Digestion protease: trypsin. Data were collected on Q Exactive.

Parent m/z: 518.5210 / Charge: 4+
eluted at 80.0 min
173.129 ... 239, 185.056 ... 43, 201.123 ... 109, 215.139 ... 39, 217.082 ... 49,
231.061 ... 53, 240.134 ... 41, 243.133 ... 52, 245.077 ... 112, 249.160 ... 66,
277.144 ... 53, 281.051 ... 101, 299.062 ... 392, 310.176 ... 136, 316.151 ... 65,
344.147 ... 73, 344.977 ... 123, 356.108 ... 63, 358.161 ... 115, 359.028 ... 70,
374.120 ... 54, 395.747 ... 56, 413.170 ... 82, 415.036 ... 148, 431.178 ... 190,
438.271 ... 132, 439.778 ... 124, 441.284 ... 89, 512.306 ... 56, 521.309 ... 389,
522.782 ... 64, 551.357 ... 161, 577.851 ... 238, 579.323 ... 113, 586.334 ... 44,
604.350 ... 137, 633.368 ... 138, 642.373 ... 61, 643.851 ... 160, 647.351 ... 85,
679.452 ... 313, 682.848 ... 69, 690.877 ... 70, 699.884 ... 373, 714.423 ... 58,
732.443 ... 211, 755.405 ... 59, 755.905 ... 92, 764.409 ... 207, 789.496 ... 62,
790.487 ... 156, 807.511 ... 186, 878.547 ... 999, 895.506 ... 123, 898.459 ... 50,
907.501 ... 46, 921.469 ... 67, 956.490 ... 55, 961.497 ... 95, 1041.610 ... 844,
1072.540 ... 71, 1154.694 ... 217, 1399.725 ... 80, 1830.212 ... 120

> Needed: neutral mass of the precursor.
2070.055 Da, found by subtracting 1.00728 from the m/z and multiplying the difference by 4.

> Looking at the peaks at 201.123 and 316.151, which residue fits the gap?
The spacing comes out at 115.028. That corresponds to aspartate (D), residue mass 115.027.

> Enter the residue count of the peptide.
Residues: 17.

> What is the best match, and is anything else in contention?
SIDDLEDELYAQKLKYK
Probability correct: 99%

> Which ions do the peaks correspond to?
878.547 is y7; 1041.610 is y8; 521.309 is y8^2; 699.884 is y11^2; 679.452 is y5; 173.129 is a2; 577.851 is y9^2; 1154.694 is y9; 764.409 is y12^2; 431.178 is b4; 807.511 is y6; 551.357 is y4; 790.487 is y6-17; 633.368 is y10-18^2; 310.176 is y2; 438.271 is y3; 439.778 is y7^2; 358.161 is internal DLE; 245.077 is internal ED; 201.123 is b2; 755.905 is y12-18^2 iso1; 441.284 is internal AQKL; 413.170 is b4-18; 344.147 is internal IDD; 690.877 is y11-18^2; 316.151 is b3; 356.108 is internal EDE-18; 642.373 is y10^2; 755.405 is y12-18^2; 395.747 is y6-17^2; 374.120 is internal EDE; 231.061 is internal DD; 243.133 is internal LE; 217.082 is internal ED-28; 215.139 is internal LE-28

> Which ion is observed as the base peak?
m/z 878.547 is identified as y7, representing the last 7 residues (AQKLKYK), charge 1+.

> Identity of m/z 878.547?
At m/z 878.547 the ion is y7, which denotes the last 7 residues (AQKLKYK), charge 1+.